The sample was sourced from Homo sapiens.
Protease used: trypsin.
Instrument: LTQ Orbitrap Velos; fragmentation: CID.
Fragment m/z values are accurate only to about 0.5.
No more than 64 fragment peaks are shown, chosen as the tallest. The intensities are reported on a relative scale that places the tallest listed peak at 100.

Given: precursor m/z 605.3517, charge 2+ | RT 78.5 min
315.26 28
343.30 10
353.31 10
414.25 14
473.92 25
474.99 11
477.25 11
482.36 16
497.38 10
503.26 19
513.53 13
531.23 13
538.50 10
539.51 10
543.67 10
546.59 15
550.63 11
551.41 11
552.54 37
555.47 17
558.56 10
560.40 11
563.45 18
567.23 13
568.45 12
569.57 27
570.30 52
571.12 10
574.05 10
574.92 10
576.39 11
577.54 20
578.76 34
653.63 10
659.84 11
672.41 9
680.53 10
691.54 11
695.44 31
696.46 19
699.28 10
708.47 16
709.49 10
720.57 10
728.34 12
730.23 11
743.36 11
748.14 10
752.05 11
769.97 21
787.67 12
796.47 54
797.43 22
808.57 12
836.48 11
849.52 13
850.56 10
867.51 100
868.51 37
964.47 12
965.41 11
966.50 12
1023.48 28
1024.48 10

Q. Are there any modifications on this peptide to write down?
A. Yes. To report: a heavy SILAC label on K12.

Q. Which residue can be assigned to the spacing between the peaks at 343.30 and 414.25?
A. The gap equals 70.95 and corresponds to alanine (A), which has a residue mass of 71.04.

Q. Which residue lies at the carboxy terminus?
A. K, that is, lysine.

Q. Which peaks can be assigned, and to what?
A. 695.44 y6, 796.47 y7, 867.51 y8, 966.50 y9, 1023.48 y10, 343.30 b4, 414.25 b5, 743.36 b8, 849.52 y8-H2O, 315.26 a4, 797.43 y7 M+1, 868.51 y8 M+1, 1024.48 y10 M+1

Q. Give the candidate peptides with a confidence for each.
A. VSGVATDIQALK[+8.0142]
How sure: firm, 99%

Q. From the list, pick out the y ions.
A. y6, y7, y8, y9 and y10.

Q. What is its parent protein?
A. Breakpoint cluster region protein (BCR, P11274), residues 1091 to 1102.